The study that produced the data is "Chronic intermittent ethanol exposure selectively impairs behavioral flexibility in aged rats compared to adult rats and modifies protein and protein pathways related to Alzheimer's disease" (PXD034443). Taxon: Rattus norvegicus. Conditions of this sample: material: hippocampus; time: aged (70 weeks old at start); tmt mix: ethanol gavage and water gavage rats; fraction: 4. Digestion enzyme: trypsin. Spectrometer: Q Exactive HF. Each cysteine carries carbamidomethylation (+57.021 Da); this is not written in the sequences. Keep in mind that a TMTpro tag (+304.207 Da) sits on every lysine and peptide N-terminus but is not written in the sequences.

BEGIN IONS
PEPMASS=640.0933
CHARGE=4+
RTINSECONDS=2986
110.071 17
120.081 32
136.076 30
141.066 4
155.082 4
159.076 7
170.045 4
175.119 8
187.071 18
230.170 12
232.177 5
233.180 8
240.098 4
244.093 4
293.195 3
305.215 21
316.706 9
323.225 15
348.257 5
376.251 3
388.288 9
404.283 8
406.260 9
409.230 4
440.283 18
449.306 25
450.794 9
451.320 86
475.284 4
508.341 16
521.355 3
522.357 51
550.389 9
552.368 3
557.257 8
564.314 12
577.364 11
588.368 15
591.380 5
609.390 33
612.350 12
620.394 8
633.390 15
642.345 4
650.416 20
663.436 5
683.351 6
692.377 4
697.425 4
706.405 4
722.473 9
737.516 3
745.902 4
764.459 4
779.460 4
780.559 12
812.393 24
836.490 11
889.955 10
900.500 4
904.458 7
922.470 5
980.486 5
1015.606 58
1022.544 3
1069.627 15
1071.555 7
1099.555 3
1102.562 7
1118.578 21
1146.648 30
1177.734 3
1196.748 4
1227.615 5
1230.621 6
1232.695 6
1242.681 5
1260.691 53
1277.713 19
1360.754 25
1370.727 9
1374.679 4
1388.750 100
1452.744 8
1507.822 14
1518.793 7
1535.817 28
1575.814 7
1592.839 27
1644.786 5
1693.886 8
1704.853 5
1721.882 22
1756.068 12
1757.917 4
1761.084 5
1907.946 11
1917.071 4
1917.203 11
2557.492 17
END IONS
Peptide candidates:
1. YKDMNQFGEGEQAK - high
Mods: only the fixed ones
Monoisotopic mass: 2556.3464 Da
Explained intensity: 57%
Bond coverage: 12 of 13
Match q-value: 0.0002
Protein: Vigilin (Hdlbp, Q9Z1A6)
Location: 89-102
Taxon: Rattus norvegicus
Measured neutral mass: 2556.344 Da
Order not shown by the fragments: Y1-K2
Peak labels:
* 451.32 = y1
* 522.36 = y2
* 650.42 = y3
* 779.46 = y4
* 1022.54 = y7
* 450.79 = b2^2
* 1015.61 = b3
* 1146.65 = b4
* 1260.69 = b5
* 1388.75 = b6
* 1535.82 = b7
* 1592.84 = b8
* 1721.88 = b9
* 889.96 = b10^2
* 1907.95 = b11
* 633.39 = y3-17
* 1242.68 = b5-18
* 1370.73 = b6-18
* 1518.79 = b7-17
* 1575.81 = b8-17
* 1704.85 = b9-17
* 440.28 = a1
* 1232.70 = a5
* 1360.75 = a6
* 1507.82 = a7
* 1693.89 = a9
* 159.08 = internal GE-28
* 187.07 = internal GE
* 244.09 = internal GEG
* 120.08 = immonium F
* 136.08 = immonium Y
* 305.22 = whole tag